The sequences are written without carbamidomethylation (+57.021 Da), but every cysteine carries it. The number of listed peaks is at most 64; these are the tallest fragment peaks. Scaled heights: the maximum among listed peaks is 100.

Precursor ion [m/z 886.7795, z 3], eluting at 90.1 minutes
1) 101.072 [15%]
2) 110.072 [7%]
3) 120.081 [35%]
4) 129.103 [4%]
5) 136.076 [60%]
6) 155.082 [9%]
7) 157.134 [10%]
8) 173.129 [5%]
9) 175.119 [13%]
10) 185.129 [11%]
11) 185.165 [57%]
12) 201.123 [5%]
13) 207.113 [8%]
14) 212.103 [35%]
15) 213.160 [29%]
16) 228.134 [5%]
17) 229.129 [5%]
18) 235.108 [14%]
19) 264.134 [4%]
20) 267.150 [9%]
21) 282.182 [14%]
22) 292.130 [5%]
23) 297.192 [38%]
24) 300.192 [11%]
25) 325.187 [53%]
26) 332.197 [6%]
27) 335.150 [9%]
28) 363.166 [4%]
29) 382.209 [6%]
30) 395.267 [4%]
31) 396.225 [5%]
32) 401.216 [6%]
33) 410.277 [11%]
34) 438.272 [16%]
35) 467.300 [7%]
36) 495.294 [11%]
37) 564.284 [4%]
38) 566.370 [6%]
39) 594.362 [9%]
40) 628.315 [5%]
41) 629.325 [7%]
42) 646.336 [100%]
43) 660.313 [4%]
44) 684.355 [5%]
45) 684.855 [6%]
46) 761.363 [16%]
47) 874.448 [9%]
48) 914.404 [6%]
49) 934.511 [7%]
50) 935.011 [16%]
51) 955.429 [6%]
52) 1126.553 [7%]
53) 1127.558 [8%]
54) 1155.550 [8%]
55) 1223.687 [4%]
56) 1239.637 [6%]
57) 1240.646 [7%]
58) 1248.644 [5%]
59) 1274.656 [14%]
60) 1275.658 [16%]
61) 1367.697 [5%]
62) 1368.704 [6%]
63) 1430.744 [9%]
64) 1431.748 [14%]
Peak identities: 175.12 -> y1 +R | 1248.64 -> y11 | 185.13 -> b2 +LA | 332.20 -> b3 +F | 1126.55 -> b9 | 1367.70 -> y12-18 | 684.36 -> y12-18^2+ | 1155.55 -> y19-17^2+ | 157.13 -> a2 | 101.07 -> immonium Q | 110.07 -> immonium H | 120.08 -> immonium F | 136.08 -> immonium Y | 684.86 -> y12-18^2+ 13C | 1127.56 -> b9 13C | 1368.70 -> y12-18 13C
Putative IDs: {"LAFFELNYQFHTTSDLQSEVIR": "60%"}

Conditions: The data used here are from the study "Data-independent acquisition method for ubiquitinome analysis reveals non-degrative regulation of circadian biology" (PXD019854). The sample originates from Homo sapiens. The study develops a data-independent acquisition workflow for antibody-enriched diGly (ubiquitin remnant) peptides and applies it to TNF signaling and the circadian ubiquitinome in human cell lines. Recorded for this sample: strain: U2OS; material: cells; treatment: MG132 (proteasome inhibitor); dose: 10 µM; time: 4 h; medium: DMEM with 10% fetal bovine serum; extract: diGly (K-ε-GG) antibody enrichment; fraction: pool P2. Digestion: trypsin. Instrument and fragmentation method: Q Exactive, HCD.